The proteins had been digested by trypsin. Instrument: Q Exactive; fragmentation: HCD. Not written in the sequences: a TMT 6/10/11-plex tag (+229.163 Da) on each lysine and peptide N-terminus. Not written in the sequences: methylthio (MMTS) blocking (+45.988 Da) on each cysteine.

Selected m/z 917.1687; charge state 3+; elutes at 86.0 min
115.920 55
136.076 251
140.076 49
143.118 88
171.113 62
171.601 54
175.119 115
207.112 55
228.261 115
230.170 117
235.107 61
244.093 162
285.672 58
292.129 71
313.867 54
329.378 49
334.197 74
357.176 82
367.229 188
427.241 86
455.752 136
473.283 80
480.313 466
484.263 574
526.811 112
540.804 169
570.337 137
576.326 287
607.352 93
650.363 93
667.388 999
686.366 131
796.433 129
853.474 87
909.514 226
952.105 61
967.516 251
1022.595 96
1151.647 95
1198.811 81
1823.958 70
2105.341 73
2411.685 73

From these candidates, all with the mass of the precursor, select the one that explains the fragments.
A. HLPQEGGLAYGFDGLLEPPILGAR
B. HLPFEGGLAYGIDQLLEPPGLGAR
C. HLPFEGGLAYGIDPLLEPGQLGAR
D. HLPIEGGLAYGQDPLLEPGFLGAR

B, sequence HLPFEGGLAYGIDQLLEPPGLGAR. Totals of matched b and y ions: 3 for A, 20 for B, 12 for C and 3 for D.

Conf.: very high, 99%
Peaks accounted for:
175.12: y(1)
473.28: y(5)
570.34: y(6)
285.67: y(6)²⁺
667.39: y(7)
334.20: y(7)²⁺
796.43: y(8)
909.51: y(9)
1022.60: y(10)
367.23: b(1)
480.31: b(2)
853.47: b(5)
427.24: b(5)²⁺
455.75: b(6)²⁺
967.52: b(7)
484.26: b(7)²⁺
540.80: b(8)²⁺
1151.65: b(9)
576.33: b(9)²⁺
686.37: b(11)²⁺
650.36: y(7)-NH3
1823.96: b(15)-NH3
143.12: internal GL-CO
171.11: internal GL
207.11: internal AY-CO
235.11: internal AY
244.09: internal DQ
292.13: internal AYG
357.18: internal IDQ
136.08: imm. Y
230.17: whole tag